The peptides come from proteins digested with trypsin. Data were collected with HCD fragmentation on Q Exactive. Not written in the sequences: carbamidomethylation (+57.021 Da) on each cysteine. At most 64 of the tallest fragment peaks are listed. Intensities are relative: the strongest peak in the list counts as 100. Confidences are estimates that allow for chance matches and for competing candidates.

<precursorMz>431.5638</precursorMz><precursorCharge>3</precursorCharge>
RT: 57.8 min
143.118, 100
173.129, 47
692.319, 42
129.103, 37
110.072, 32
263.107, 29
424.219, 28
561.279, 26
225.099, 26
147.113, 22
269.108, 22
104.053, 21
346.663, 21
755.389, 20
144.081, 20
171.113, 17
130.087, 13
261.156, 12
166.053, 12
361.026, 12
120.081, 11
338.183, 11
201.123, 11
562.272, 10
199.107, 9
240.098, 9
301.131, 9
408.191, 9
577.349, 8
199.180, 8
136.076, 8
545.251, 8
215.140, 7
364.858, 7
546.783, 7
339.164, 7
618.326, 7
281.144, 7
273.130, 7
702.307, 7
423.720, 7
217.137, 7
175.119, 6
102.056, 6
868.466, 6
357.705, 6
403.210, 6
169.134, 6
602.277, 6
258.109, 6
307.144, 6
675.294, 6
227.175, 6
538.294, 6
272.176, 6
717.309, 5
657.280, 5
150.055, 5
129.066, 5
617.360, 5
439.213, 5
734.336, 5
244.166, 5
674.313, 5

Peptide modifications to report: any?
Negative.

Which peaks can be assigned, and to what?
147.11  y1
307.14  y2
408.19  y3
545.25  y4
273.13  y4++
755.39  y6
868.47  y7
546.78  y9++
364.86  y9+++
201.12  b2
538.29  b5
129.10  y1-H2O
130.09  y1-NH3
173.13  a2
338.18  LSH internal
110.07  imm. H

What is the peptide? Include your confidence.
SLSHLPIHTCK [firm, 99%]